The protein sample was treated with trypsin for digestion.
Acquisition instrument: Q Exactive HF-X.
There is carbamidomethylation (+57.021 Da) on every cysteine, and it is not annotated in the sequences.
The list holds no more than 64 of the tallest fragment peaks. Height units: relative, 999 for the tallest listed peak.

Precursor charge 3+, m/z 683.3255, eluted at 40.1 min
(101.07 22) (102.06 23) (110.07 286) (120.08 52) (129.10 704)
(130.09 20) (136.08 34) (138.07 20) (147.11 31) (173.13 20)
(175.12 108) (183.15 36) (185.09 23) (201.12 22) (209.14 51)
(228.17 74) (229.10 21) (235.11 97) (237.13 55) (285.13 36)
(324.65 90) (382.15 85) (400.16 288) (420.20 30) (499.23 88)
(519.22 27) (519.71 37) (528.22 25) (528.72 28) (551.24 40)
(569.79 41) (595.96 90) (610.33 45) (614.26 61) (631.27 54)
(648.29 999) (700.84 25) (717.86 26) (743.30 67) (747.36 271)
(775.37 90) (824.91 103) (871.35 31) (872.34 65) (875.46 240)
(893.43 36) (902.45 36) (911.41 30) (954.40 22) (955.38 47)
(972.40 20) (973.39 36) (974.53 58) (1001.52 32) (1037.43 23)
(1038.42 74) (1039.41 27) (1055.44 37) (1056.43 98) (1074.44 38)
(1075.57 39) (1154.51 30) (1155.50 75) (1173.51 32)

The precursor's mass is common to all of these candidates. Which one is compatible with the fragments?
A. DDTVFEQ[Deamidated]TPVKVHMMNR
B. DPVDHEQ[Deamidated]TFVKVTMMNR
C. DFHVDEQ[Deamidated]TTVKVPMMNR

Selected: C, DFHVDEQ[Deamidated]TTVKVPMMNR.

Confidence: 0.95
Peak assignments:
  648.29 y5
  400.16 b3
  110.07 imm H
  747.36 y6
  875.46 y7
  175.12 y1
  824.91 y14++
  1056.43 b9-H2O
  235.11 a2
  324.65 y5++
  775.37 y13++
  595.96 y15+++
  499.23 b4
  382.15 b3-H2O
  1155.50 b10-H2O
  228.17 int(VK)
  743.30 b6
  872.34 b7
  614.26 b5
  974.53 y8
  237.13 int(HV)
  631.27 y5-NH3
  120.08 imm F
  209.14 int(HV-CO)
  955.38 b8-H2O
  551.24 y4
  1075.57 y9
  1074.44 b9
  285.13 int(FH)
  973.39 b8
  893.43 y15++
  1173.51 b10
  420.20 y3
  528.72 b9-H2O++
  717.86 y12++
  700.84 b12++
  102.06 imm E
  201.12 int(TV)
  229.10 int(PM)
  173.13 int(TV-CO)